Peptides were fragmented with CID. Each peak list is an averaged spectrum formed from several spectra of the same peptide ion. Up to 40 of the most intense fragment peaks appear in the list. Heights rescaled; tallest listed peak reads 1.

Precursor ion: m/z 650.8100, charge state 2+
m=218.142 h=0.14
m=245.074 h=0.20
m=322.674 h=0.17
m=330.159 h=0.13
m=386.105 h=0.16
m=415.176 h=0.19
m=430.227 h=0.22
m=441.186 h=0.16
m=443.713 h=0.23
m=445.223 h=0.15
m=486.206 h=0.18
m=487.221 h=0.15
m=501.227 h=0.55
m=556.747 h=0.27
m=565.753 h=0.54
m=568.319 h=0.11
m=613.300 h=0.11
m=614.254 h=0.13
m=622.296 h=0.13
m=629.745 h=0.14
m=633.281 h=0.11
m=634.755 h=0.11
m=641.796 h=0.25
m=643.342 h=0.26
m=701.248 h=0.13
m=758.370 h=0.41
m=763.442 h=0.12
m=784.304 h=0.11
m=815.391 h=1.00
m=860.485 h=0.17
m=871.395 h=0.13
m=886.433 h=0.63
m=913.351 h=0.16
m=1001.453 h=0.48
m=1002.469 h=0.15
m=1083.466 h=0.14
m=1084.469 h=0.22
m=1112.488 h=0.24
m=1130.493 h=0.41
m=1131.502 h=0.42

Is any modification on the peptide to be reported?
Negative.

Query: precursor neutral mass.
By the relation M = (m/z − 1.00728) × 2, M is 1299.605 Da.

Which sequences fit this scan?
  GLEDAGDGRPDAK | secure

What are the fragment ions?
815.391,y8
886.433,y9
501.227,y10^2+
565.753,y11^2+
1001.453,y10
1131.502,y11 13C
1130.493,y11
758.370,y7
556.747,y11-H2O^2+
643.342,y6
641.796,prec-H2O^2+
1112.488,y11-H2O
443.713,y9^2+
430.227,y4
245.074,internal ED
415.176,b4
486.206,b5
1002.469,y10 13C
218.142,y2
1083.466,b11
871.395,b9
622.296,y12^2+
568.319,y5-H2O
613.300,y12-H2O^2+